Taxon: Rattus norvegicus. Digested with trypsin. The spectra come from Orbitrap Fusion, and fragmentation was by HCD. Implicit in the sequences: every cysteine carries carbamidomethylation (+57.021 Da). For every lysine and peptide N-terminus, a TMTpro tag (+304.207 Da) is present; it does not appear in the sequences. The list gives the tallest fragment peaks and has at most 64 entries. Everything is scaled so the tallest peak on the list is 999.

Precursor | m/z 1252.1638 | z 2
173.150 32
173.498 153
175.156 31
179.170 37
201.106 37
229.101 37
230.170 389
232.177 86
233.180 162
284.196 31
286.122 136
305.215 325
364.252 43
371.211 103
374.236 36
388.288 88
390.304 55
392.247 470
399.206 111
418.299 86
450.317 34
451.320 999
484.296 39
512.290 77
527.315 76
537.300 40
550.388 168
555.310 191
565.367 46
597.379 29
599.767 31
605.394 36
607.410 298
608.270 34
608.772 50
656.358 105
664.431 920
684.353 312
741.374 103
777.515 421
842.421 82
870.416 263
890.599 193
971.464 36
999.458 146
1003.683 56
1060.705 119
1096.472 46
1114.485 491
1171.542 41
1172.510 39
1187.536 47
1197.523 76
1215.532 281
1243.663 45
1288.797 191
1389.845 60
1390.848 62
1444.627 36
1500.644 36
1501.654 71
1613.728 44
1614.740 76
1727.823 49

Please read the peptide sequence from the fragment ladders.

The precursor ion (m/z 1252.1638, charge 2+) has a neutral mass of 2502.313 Da.

y ions: C-terminus first, starting mass water plus a proton (19.018):
y1 451.320: +432.302 = K(+304.21)
y2 550.388: +99.068 = V
y3 607.410: +57.022 = G
y4 664.431: +57.021 = G
y5 777.515: +113.084 = L/I
y6 890.599: +113.084 = L/I
y7 1003.683: +113.084 = L/I
y8 1060.705: +57.022 = G
y10 1288.797: +228.092 = a gap that may be D + L/I, or E + V, or M + P, or N + N (this step gives no order)
y11 1389.845: +101.048 = T
End of the y ladder to MH+: 1113.48 = a gap (residues unknown)

b ions: N-terminus first, starting mass one proton (1.007):
b1 392.247: +391.240 = S with the terminal +304.21
b2 555.310: +163.063 = Y
b3 684.353: +129.043 = E
b4 741.374: +57.021 = G
b5 870.416: +129.042 = E
b6 999.458: +129.042 = E
b7 1114.485: +115.027 = D
b8 1215.532: +101.047 = T
b ion 1500.644: +285.112 = a gap (residues unknown)
b ion 1613.728: +113.084 = L/I

These steps get as far as SYEGEEDT<gap 228.092>GLLLGGVK, leaving the gaps open. L = Leu or Ile.

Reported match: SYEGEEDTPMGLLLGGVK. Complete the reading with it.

- PM: calculated 228.093, observed 228.092
Whole peptide: calculated 2502.317 Da, measured 2502.313.

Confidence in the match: 99%
Interpreted peaks: [(201.106, "internal PM-CO"), (229.101, "internal PM"), (284.196, "internal GLL"), (286.122, "internal PMG"), (305.215, "tag ion"), (364.252, "a1"), (392.247, "b1"), (399.206, "internal PMGL"), (451.320, "y1"), (512.290, "internal PMGLL"), (527.315, "a2"), (537.300, "b2-H2O"), (550.388, "y2"), (555.310, "b2"), (607.410, "y3"), (656.358, "a3"), (664.431, "y4"), (684.353, "b3"), (741.374, "b4"), (777.515, "y5"), (842.421, "a5"), (870.416, "b5"), (890.599, "y6"), (971.464, "a6"), (999.458, "b6"), (1003.683, "y7"), (1060.705, "y8"), (1096.472, "b7-H2O"), (1114.485, "b7"), (1187.536, "a8"), (1197.523, "b8-H2O"), (1215.532, "b8"), (1243.663, "precursor-NH3^2"), (1288.797, "y10"), (1389.845, "y11"), (1390.848, "y11 M+1"), (1500.644, "b11"), (1613.728, "b12"), (1614.740, "b12 M+1")]